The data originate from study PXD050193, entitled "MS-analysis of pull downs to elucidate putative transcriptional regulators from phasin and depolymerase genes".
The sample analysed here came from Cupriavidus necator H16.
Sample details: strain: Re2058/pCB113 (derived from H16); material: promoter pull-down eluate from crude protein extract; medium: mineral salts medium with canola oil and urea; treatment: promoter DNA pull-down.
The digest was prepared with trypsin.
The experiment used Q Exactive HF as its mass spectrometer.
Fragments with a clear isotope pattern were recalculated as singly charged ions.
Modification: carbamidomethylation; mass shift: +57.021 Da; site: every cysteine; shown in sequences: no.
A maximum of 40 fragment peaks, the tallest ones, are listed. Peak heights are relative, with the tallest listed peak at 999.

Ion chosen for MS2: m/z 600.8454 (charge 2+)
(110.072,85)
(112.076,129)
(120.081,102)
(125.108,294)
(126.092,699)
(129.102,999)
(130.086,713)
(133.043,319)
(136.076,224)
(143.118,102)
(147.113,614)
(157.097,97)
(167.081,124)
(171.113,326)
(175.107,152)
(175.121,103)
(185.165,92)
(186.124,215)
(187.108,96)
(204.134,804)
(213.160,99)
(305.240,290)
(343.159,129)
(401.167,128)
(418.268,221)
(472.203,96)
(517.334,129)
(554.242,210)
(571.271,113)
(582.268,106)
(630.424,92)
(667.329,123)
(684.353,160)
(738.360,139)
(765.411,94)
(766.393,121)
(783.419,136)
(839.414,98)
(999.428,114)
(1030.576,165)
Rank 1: [Acetyl]-KGDEVIVLTGK
Confidence: 90%
Other contenders: none close
Modifications: acetylation on the N-terminus
Explained intensity: 66%
Backbone bonds with an ion: 8 of 10
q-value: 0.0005
Order not shown by the fragments: G2-D3, L8-T9
Peak labels: 147.113 is y(1)+, 204.134 is y(2)+, 418.268 is y(4)+, 517.334 is y(5)+, 630.424 is y(6)+, 1030.576 is y(10)+, 171.113 is b(1)+, 343.159 is b(3)+, 472.203 is b(4)+, 571.271 is b(5)+, 684.353 is b(6)+, 783.419 is b(7)+, 129.102 is y(1)-H2O+, 130.086 is y(1)-NH3+, 186.124 is y(2)-H2O+, 187.108 is y(2)-NH3+, 554.242 is b(5)-NH3+, 667.329 is b(6)-NH3+, 765.411 is b(7)-H2O+, 766.393 is b(7)-NH3+, 143.118 is a(1)+, 185.165 is int(VI-CO), 213.160 is int(VI), 401.167 is int(GDEV)